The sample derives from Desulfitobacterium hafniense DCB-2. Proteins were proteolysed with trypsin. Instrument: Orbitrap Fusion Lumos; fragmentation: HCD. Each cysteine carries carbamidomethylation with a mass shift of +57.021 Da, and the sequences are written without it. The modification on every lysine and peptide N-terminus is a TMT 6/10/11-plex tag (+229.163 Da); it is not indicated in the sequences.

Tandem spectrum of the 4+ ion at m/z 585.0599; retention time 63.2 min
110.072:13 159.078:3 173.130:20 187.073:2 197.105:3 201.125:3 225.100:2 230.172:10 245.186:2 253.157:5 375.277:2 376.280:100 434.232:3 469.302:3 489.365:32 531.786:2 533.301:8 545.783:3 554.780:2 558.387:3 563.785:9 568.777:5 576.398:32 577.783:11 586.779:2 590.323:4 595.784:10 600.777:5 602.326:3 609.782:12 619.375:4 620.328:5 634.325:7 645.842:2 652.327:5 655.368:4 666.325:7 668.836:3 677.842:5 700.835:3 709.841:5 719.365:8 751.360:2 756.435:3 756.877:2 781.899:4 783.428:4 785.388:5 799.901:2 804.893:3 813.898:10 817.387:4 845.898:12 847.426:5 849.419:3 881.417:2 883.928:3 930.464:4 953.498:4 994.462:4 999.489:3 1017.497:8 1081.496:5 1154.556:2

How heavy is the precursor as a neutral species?
2336.210 Da, calculated as (m/z − 1.00728) × 4.

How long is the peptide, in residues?
The peptide has 19 residues.

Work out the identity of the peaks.
376.28 is y1, 489.37 is y2, 245.19 is y2^2+, 576.40 is y3, 434.23 is b2, 533.30 is b3, 590.32 is b4, 719.37 is b5, 847.43 is b6, 994.46 is b7, 1081.50 is b8, 609.78 is b9^2+, 666.33 is b10^2+, 709.84 is b11^2+, 817.39 is b14^2+, 845.90 is b15^2+, 881.42 is b16^2+, 558.39 is y3-H2O, 469.30 is b3-CH4SO, 655.37 is b5-CH4SO, 783.43 is b6-CH4SO, 930.46 is b7-CH4SO, 1017.50 is b8-CH4SO, 1154.56 is b9-CH4SO, 600.78 is b9-H2O^2+, 700.84 is b11-H2O^2+, 751.36 is b12-H2O^2+, 159.08 is internal TG, 173.13 is internal IS-CO, 187.07 is internal GE, 197.11 is internal SH-CO, 201.13 is internal IS, 225.10 is internal SH, 110.07 is imm H, 230.17 is intact tag

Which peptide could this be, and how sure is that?
* M[Oxidation]GVGEQM[Oxidation]SHISTGGGASLK: 99%

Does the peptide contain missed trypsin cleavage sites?
It has none.

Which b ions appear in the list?
b2, b3, b4, b5, b6, b7, b8, b9, b10, b11, b14, b15 and b16.